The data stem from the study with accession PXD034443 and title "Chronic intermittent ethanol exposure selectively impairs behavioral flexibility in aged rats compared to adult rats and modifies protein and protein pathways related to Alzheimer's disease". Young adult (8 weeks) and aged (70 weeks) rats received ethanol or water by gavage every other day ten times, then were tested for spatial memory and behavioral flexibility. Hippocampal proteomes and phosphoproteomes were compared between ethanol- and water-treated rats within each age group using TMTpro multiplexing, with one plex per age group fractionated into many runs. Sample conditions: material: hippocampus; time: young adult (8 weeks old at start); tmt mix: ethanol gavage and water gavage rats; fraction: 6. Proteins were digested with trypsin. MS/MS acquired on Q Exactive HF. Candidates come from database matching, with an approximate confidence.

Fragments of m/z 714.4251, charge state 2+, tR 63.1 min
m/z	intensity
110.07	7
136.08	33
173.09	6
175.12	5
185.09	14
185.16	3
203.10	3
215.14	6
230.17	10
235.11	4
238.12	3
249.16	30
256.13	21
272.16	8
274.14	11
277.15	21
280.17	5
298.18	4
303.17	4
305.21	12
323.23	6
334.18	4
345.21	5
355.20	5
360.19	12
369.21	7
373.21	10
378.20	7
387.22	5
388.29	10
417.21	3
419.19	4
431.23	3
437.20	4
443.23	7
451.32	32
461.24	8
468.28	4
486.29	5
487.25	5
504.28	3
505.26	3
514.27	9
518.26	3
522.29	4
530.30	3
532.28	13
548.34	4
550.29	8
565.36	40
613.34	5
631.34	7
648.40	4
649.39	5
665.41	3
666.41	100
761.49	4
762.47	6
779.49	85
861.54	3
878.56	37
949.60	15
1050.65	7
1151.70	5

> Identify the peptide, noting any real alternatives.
{"YLTTAVITNK[+304.2071]": "99%"}

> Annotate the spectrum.
136.08 is imm(Y); 173.09 is int TA; 185.09 is int TT-18; 203.10 is int TT; 215.14 is int LT; 249.16 is a2; 256.13 is int TTA-18; 272.16 is int TAV; 274.14 is int TTA; 277.15 is b2; 305.21 is tag ion; 360.19 is b3-18; 373.21 is int TTAV; 378.20 is b3; 387.22 is int LTTA; 451.32 is y1; 461.24 is b4-18; 522.29 is a5; 532.28 is b5-18; 548.34 is y2-17; 550.29 is b5; 565.36 is y2; 631.34 is b6-18; 648.40 is y3-18; 649.39 is y3-17; 666.41 is y3; 761.49 is y4-18; 762.47 is y4-17; 779.49 is y4; 861.54 is y5-17; 878.56 is y5; 949.60 is y6; 1050.65 is y7; 1151.70 is y8

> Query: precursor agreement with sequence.
From the calculated m/z, 714.4251, an error of 0.0 ppm follows.